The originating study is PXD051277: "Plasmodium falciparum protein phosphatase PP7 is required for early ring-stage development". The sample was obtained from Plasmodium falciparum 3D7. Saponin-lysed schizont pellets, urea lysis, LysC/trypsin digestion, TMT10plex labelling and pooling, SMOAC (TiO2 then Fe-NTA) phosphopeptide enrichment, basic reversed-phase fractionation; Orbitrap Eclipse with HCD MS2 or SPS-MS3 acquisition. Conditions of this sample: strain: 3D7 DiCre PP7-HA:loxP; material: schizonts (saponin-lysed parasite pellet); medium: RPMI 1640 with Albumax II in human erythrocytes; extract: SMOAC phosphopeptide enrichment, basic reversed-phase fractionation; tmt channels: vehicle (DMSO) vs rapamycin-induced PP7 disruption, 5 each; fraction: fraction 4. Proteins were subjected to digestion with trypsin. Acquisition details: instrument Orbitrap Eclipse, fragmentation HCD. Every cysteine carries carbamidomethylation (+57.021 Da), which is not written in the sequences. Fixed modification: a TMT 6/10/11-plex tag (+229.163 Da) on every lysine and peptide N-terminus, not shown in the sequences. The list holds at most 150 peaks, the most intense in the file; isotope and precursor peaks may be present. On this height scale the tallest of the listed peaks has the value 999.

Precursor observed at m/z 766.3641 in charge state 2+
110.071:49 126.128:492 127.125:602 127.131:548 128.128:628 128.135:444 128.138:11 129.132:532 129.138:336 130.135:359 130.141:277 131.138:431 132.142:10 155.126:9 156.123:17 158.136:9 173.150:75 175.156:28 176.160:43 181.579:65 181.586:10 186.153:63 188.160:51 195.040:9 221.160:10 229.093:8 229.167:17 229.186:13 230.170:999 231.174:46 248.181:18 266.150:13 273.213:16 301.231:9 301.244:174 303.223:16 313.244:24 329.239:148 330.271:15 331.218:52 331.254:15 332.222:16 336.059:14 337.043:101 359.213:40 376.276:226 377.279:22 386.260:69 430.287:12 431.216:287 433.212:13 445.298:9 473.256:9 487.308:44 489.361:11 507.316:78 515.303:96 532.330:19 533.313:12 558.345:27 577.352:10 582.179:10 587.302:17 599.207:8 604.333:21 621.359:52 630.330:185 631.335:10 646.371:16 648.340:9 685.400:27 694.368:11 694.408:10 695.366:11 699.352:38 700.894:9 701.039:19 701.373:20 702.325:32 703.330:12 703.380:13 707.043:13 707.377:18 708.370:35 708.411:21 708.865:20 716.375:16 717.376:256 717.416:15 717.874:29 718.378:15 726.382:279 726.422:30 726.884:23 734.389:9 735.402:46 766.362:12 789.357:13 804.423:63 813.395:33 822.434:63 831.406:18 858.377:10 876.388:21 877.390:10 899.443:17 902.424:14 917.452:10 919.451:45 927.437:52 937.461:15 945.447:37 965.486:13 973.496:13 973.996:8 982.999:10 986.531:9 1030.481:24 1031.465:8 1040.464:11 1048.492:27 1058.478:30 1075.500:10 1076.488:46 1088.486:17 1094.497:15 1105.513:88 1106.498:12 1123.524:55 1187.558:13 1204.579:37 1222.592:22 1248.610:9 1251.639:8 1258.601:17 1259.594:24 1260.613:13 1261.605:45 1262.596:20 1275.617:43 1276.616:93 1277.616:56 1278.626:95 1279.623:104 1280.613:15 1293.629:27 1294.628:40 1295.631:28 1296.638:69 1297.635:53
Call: VGEDS(ph)NNMK
Est. probability: 99%
Mods: phosphorylation on S5 | Molecular formula: C54[13C]8H105N14[15N]2O24PS | Precursor mass error: -1.2 ppm | Share of listed intensity explained: 70% | Bonds covered: 8 of 8 | Source protein: SNF2 helicase, putative (PF3D7_0624600, C6KT82) | Precursor neutral mass: 1530.714 Da
Peak labels: [(376.276, "y1"), (507.316, "y2"), (621.359, "y3"), (735.402, "y4"), (329.239, "b1"), (386.260, "b2"), (515.303, "b3"), (630.330, "b4"), (604.333, "y3-NH3"), (804.423, "y5-H3PO4"), (919.451, "y6-H3PO4"), (1048.492, "y7-H3PO4"), (1105.513, "y8-H3PO4"), (699.352, "b5-H3PO4"), (813.395, "b6-H3PO4"), (927.437, "b7-H3PO4"), (1058.478, "b8-H3PO4"), (301.244, "a1"), (487.308, "a3"), (717.376, "precursor-H3PO4^2+"), (766.362, "precursor^2+"), (230.170, "cleaved tag"), (126.128, "reporter ion"), (127.125, "reporter ion"), (127.131, "reporter ion"), (128.128, "reporter ion"), (128.135, "reporter ion"), (128.138, "reporter ion"), (129.132, "reporter ion"), (129.138, "reporter ion"), (130.135, "reporter ion"), (130.141, "reporter ion"), (131.138, "reporter ion"), (132.142, "reporter ion M+1"), (231.174, "cleaved tag M+1"), (377.279, "y1 M+1"), (631.335, "b4 M+1"), (717.874, "precursor-H3PO4^2+ M+1"), (718.378, "precursor-H3PO4^2+ M+2")]